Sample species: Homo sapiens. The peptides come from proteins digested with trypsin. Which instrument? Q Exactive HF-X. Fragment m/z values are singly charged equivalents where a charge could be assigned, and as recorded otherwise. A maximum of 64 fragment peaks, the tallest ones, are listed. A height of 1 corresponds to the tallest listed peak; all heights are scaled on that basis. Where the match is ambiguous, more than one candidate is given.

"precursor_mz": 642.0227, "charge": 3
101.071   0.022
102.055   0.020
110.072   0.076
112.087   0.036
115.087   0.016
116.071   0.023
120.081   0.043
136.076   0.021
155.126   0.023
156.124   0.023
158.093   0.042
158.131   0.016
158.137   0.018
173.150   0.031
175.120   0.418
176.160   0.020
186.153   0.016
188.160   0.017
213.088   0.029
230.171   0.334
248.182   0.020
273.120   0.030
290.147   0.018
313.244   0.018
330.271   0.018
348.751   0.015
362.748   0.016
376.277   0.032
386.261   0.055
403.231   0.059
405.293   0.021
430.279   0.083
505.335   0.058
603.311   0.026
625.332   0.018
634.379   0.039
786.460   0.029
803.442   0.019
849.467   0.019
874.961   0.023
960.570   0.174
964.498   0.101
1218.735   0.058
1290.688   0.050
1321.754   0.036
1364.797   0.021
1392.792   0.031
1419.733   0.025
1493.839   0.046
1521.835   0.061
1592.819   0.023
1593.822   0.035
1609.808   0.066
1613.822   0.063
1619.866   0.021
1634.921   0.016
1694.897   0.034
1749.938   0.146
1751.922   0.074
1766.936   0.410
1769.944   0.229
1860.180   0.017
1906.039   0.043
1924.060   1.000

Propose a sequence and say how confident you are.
{"FK(tmt)ETNDK(tmt)AELDR": 0.99}

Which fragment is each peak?
102.055  imm(E)
112.087  imm(R-NH3)
120.081  imm(F)
158.093  y1-NH3
175.120  y1
230.171  intact tag
273.120  y2-NH3
290.147  y2
403.231  y3
505.335  b2
603.311  y5
634.379  b3
849.467  b5
960.570  y6
964.498  b6
1290.688  y9
1321.754  b7
1364.797  a8
1392.792  b8
1419.733  y10
1493.839  a9
1521.835  b9
1634.921  b10
1749.938  b11
1924.060  precursor

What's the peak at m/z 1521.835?
m/z 1521.835 is due to b9, that is, the first 9 residues (FKETNDKAE), charge 1+.

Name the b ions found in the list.
b2, b3, b5, b6, b7, b8, b9, b10 and b11.